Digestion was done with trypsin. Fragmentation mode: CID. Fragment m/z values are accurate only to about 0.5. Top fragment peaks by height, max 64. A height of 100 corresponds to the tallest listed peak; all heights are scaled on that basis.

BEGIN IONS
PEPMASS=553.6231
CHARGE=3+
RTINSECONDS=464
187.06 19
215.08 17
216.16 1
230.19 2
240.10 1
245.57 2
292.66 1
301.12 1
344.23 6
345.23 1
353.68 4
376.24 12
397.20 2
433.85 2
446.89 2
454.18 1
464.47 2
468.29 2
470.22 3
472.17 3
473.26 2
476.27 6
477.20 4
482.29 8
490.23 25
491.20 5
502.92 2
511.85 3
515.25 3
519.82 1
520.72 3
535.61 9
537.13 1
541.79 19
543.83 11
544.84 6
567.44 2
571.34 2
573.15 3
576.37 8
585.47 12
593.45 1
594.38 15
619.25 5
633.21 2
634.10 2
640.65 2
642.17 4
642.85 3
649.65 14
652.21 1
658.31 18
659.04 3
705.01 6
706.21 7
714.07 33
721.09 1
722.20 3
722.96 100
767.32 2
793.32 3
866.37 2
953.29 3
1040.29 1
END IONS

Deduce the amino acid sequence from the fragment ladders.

Precursor (3+) at m/z 553.6231: neutral mass 1657.847 Da.

y ladder, starting at 19.018 for water plus a proton, read from the C-terminus:
y1 376.24: +357.22 = K(+229.16)
y2 490.23: +113.99 = N
y3 619.25: +129.02 = E
y4 706.21: +86.96 = S
y5 793.32: +87.11 = S
Delta mass, final y ion to intact peptide (MH+): 865.53 = an unassigned stretch

b-ion series, N-terminus onward, starting at 1.007 (a proton):
b2 215.08: +214.07 = maybe D + V, or L/I + T; order not shown
b3 344.23: +129.15 = E
b4 472.17: +127.94 = Q
b5 573.15: +100.98 = T
b7 767.32: +194.17 = maybe G + H, or P + P; order not shown
b8 866.37: +99.05 = V
b9 953.29: +86.92 = S

These steps get as far as [214.07]EQT[194.17]VSSENK[TMT6plex], leaving the gaps open.

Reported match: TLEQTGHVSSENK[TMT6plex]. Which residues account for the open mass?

214.07 Da is TL, whose residues add up to 214.132.
194.17 Da is GH, whose residues add up to 194.080.
Total: 1657.847 Da calculated, 1657.847 Da from the precursor.

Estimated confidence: secure
Ion assignments: [(376.24, "y1"), (490.23, "y2"), (619.25, "y3"), (706.21, "y4"), (353.68, "y4(2+)"), (793.32, "y5"), (397.20, "y5(2+)"), (515.25, "y7(2+)"), (543.83, "y8(2+)"), (594.38, "y9(2+)"), (658.31, "y10(2+)"), (722.96, "y11(2+)"), (482.29, "y11(3+)"), (215.08, "b2"), (344.23, "b3"), (472.17, "b4"), (573.15, "b5"), (767.32, "b7"), (866.37, "b8"), (953.29, "b9"), (520.72, "b10(2+)"), (642.17, "b12(2+)"), (714.07, "y11-H2O(2+)"), (187.06, "a2"), (585.47, "b11(2+) or y9-H2O(2+)"), (491.20, "y2 iso1")]